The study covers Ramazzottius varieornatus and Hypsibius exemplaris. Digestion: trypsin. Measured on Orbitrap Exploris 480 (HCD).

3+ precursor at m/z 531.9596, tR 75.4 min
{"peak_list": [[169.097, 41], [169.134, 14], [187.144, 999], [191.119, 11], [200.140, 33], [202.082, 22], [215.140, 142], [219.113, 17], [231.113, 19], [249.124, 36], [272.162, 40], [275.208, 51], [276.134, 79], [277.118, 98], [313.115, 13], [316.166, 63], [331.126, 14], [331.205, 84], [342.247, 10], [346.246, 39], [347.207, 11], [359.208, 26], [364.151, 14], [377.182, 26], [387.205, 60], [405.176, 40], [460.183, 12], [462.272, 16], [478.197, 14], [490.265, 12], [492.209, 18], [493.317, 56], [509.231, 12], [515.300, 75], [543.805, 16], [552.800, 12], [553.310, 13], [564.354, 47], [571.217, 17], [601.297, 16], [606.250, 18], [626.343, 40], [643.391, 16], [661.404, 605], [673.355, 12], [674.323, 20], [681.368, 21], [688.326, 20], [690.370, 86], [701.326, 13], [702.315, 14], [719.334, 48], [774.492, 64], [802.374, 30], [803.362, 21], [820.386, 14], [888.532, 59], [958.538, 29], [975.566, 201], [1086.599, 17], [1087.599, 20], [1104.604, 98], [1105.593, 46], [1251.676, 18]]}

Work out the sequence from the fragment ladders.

In neutral form, the 3+ precursor at m/z 531.9596 has a mass of 1592.857 Da.

The y ladder begins at 19.018 (water plus a proton) and is read from the C-terminus:
y2 275.208: +256.190 = tentatively K + K
y3 346.246: +71.038 = A
y4 493.317: +147.071 = F
y5 564.354: +71.037 = A
y6 661.404: +97.050 = P
y7 774.492: +113.088 = L/I
y8 888.532: +114.040 = N
y9 975.566: +87.034 = S
y10 1104.604: +129.038 = E
y11 1251.676: +147.072 = F
From the end of the y ladder to the whole peptide (MH+): 342.19 = a mass that would fit R + W

b series, reading in from the N-terminus, initial value a proton (1.007):
b2 215.140: +214.133 = a mass that would fit L/I + T
b3 272.162: +57.022 = G
b5 490.265: +218.103 = a mass that would fit A + F
b? 820.386: +330.121 = a gap, not read here

The complement of y 1251.676 lies 71.03 from b 272.162: A

Partial sequence: (214.133 Da)GAFESNLPAFA(256.190 Da). Any L could be I.

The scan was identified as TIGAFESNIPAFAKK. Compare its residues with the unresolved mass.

214.133 = TI (calculated 214.132)
256.190 = KK (calculated 256.190)
The whole peptide comes to 1592.856 Da, against 1592.857 measured.

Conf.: confident
Interpreted peaks: 187.144: a2, 661.404: y6, 975.566: y9, 215.140: b2, 277.118: int. FE, 1104.604: y10, 690.370: y13^2, 331.205: y6^2, 276.134: int. GAF, 515.300: int. PAFAK, 774.492: y7, 316.166: int. PAF, 387.205: int. PAFA, 888.532: y8, 493.317: y4, 275.208: y2, 564.354: y5, 169.097: int. PA, 626.343: y11^2, 272.162: b3, 405.176: int. GAFE, 346.246: y3, 249.124: int. FE-CO, 200.140: int. AK, 802.374: b8-H2O, 958.538: y9-NH3, 202.082: int. SN, 803.362: b8-NH3, 681.368: y13-H2O^2, 688.326: b7-H2O, 1087.599: y10-H2O 13C, 1251.676: y11, 1086.599: y10-H2O, 219.113: int. AF, 543.805: y10-H2O^2, 462.272: a5, 601.297: b6-H2O, 364.151: int. FES, 820.386: b8, 478.197: int. FESN, 331.126: int. ESN, 313.115: int. ESN-H2O, 490.265: b5, 347.207: int. FAK, 191.119: int. AF-CO